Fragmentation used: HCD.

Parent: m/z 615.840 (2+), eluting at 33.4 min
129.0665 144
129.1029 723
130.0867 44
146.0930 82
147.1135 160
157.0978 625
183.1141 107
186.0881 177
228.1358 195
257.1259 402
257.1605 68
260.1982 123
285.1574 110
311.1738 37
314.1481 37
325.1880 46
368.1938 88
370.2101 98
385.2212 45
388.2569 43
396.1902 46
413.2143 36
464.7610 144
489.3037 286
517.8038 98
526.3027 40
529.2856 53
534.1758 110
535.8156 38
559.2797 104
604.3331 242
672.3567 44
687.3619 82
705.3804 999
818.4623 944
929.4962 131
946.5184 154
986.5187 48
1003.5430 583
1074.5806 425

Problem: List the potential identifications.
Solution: GVAGQLTDTQIK 99%

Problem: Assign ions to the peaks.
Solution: 129.0665 = internal-AG, 129.1029 = a2, 130.0867 = y1-NH3, 147.1135 = y1, 157.0978 = b2, 186.0881 = internal-GQ, 228.1358 = b3, 257.1259 = internal-AGQ, 257.1605 = a4, 260.1982 = y2, 285.1574 = b4, 370.2101 = internal-AGQL, 385.2212 = a5, 388.2569 = y3, 396.1902 = b5-NH3, 413.2143 = b5, 464.7610 = y8-H2O^2, 489.3037 = y4, 526.3027 = b6, 529.2856 = y10-NH3^2, 604.3331 = y5, 687.3619 = y6-H2O, 705.3804 = y6, 818.4623 = y7, 929.4962 = y8-NH3, 946.5184 = y8, 986.5187 = y9-NH3, 1003.5430 = y9, 1074.5806 = y10